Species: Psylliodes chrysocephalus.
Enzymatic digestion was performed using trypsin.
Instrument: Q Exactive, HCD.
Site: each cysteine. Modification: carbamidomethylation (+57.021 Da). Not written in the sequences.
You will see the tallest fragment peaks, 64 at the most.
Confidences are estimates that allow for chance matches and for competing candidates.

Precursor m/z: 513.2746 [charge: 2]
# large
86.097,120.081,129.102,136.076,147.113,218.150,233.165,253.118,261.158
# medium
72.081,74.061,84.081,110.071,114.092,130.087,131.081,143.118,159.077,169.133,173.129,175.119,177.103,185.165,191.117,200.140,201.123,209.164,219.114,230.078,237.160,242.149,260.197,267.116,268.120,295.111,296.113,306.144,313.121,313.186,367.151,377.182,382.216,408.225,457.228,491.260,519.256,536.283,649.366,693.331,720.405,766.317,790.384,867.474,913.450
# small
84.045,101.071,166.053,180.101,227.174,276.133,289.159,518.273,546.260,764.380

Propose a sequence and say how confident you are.
TGFAIQFNK - secure, 99%

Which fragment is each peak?
- imm(F), 120.081
- imm(L/I), 86.097
- y1, 147.113
- y2, 261.158
- y1-H2O, 129.102
- b2, 159.077
- y6, 720.405
- y5, 649.366
- b3, 306.144
- a1, 74.061
- y1-NH3, 130.087
- y3, 408.225
- imm(K-NH3), 84.081
- a2, 131.081
- y4, 536.283
- b4, 377.182
- FA internal, 219.114
- y4-NH3, 519.256
- y7, 867.474
- FA-CO internal, 191.117
- IQ internal, 242.149
- AIQ internal, 313.186
- imm(Q-NH3), 84.045
- y4-H2O, 518.273
- QF internal, 276.133
- imm(Q), 101.071

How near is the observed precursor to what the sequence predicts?
Calc. m/z 513.2744, error +0.5 ppm.